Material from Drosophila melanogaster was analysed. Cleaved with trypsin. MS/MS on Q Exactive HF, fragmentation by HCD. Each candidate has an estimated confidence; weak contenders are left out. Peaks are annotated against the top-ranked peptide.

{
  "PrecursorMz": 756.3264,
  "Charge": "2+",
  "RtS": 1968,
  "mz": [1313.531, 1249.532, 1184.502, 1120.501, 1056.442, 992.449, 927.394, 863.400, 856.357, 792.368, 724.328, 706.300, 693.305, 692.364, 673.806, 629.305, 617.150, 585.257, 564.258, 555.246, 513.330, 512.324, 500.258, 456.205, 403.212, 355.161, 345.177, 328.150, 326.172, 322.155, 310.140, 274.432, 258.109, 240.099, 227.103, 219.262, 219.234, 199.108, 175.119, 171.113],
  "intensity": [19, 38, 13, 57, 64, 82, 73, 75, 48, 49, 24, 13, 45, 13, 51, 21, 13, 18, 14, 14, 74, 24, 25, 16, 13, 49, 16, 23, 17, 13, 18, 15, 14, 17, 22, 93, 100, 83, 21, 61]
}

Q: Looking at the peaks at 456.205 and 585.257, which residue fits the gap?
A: The separation is 129.052, consistent with glutamate (E) at residue mass 129.043.

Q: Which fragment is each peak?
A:
* 171.113 = a2
* 175.119 = y1
* 199.108 = b2
* 310.140 = b3-H2O
* 322.155 = y2
* 328.150 = b3
* 355.161 = PEQ internal
* 456.205 = b4
* 500.258 = y4-CH4SO
* 564.258 = y4
* 585.257 = b5
* 693.305 = y5
* 724.328 = p-CH4SO²⁺
* 792.368 = y6-CH4SO
* 856.357 = y6
* 863.400 = y7-CH4SO
* 927.394 = y7
* 992.449 = y8-CH4SO
* 1056.442 = y8
* 1120.501 = y9-CH4SO
* 1184.502 = y9
* 1313.531 = y10

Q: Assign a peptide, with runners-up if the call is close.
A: TPEQEAYENQM[Oxidation]R (0.99)

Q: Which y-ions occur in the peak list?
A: y1, y2, y4, y5, y6, y7, y8, y9 and y10.

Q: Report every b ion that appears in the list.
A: b2, b3, b4 and b5.

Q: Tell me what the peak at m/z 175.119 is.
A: m/z 175.119 is labelled y1, which refers to the last residue (R), charge 1+.